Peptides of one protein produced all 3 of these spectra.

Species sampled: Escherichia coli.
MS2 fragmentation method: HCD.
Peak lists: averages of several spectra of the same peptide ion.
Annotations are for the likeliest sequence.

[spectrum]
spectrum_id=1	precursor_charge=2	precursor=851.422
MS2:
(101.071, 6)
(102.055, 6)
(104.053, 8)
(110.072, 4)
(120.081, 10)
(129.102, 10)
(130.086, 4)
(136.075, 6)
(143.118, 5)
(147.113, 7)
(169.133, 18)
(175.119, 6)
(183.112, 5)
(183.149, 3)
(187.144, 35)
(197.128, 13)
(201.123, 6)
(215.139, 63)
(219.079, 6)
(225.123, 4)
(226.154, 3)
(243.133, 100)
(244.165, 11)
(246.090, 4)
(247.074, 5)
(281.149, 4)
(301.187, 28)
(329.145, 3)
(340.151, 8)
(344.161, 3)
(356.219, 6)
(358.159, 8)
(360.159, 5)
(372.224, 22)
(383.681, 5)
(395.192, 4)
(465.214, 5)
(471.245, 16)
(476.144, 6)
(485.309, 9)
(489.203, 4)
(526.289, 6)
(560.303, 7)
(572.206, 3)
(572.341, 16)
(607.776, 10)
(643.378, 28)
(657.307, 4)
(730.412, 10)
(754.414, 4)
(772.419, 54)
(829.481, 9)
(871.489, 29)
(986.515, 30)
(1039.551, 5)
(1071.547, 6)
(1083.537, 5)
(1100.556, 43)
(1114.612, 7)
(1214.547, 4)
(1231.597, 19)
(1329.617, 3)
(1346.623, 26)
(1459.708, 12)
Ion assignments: 147.113 is y1 +K, 244.165 is y2 +P, 301.187 is y3 +G, 372.224 is y4 +A, 485.309 is y5 +L, 572.341 is y6 +S, 643.378 is y7 +A, 772.419 is y8 +E, 871.489 is y9 +V, 986.515 is y10 +D, 1100.556 is y11 +N, 1231.597 is y12 +M, 1346.623 is y13 +D, 1459.708 is y14 +L, 243.133 is b2 +LE, 356.219 is b3 +L, 471.245 is b4 +D, 129.102 is y1-18, 130.086 is y1-17, 226.154 is y2-18, 754.414 is y8-18, 1083.537 is y11-17, 225.123 is b2-18, 215.139 is a2, 183.112 is int SL-18, 201.123 is int SL, 219.079 is int DM-28, 246.090 is int MN, 247.074 is int DM, 329.145 is int NDV, 340.151 is int ELD-18, 358.159 is int ELD, 360.159 is int LDM, 476.144 is int DMND, 489.203 is int ELDM, 102.055 is Imm-E, 104.053 is Imm-M
Top hit: LELDMNDVEASLAGPK
Certainty: 99%

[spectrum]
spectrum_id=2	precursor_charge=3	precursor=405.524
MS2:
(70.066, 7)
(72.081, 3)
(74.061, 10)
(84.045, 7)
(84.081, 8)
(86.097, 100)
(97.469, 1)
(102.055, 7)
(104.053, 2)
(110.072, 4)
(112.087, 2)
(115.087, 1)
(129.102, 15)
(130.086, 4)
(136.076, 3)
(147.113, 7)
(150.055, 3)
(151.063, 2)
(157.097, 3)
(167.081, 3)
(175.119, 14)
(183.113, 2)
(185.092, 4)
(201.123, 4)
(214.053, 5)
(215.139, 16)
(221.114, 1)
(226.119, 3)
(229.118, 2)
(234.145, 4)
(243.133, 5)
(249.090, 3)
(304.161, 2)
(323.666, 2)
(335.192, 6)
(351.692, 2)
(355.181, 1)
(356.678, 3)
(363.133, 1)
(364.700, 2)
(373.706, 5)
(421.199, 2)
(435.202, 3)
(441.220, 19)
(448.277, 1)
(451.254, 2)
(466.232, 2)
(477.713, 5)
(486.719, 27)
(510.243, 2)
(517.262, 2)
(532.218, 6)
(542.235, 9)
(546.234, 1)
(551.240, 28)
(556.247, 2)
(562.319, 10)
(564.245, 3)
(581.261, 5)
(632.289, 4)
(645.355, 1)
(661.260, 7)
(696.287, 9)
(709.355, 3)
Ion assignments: 175.119 is y1 +R, 304.161 is y2 +E, 441.220 is y3 +H, 221.114 is y3^2, 556.247 is y4 +N[+0.9840], 356.678 is y5^2 +R, 421.199 is y6^2 +E, 486.719 is y7^2 +M, 551.240 is y8^2 +E, 243.133 is b2 +LE, 477.713 is y7-18^2, 542.235 is y8-18^2, 215.139 is a2, 532.218 is int MERN[+0.9840], 546.234 is int EMER, 84.045 is Imm-E-18, 86.097 is Imm-L/I, 102.055 is Imm-E, 104.053 is Imm-M, 110.072 is Imm-H, 112.087 is Imm-R-17
Top hit: LEMERN[+0.9840]HER
Certainty: 99%

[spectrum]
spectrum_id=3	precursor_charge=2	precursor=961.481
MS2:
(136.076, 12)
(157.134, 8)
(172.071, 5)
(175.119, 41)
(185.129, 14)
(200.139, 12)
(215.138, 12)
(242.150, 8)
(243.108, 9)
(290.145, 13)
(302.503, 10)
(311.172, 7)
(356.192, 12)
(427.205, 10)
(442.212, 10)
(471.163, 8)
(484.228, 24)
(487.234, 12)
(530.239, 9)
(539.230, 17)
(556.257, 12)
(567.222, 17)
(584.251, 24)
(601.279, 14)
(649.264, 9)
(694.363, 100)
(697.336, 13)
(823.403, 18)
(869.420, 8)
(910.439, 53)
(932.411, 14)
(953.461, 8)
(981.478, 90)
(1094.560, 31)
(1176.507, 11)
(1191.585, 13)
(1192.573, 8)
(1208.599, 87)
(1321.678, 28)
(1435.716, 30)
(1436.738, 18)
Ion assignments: 175.119 is y1 +R, 290.145 is y2 +D, 427.205 is y3 +H, 484.228 is y4 +G, 694.363 is y6 +PI, 823.403 is y7 +E, 910.439 is y8 +S, 981.478 is y9 +A, 1094.560 is y10 +L, 1208.599 is y11 +N, 1321.678 is y12 +I, 1435.716 is y13 +N, 869.420 is y16^2 +GNM, 185.129 is b2 +LA, 242.150 is b3 +G, 356.192 is b4 +N, 487.234 is b5 +M, 601.279 is b6 +N, 1191.585 is y11-17, 584.251 is b6-17, 697.336 is b7-17, 157.134 is a2, 172.071 is int GN, 243.108 is int AGN, 1192.573 is y11-17 13C, 1436.738 is y13 13C
Top hit: LAGNMNINLASEPIGHDR
Certainty: 99%

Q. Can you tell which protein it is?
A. Aconitate hydratase A (acnA, P25516).

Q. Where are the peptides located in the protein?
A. LEMERNHER (148-156), LELDMNDVEASLAGPK (363-378), LAGNMNINLASEPIGHDR (560-577).

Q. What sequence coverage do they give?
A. They cover 5% of the protein, 43 of its 891 residues.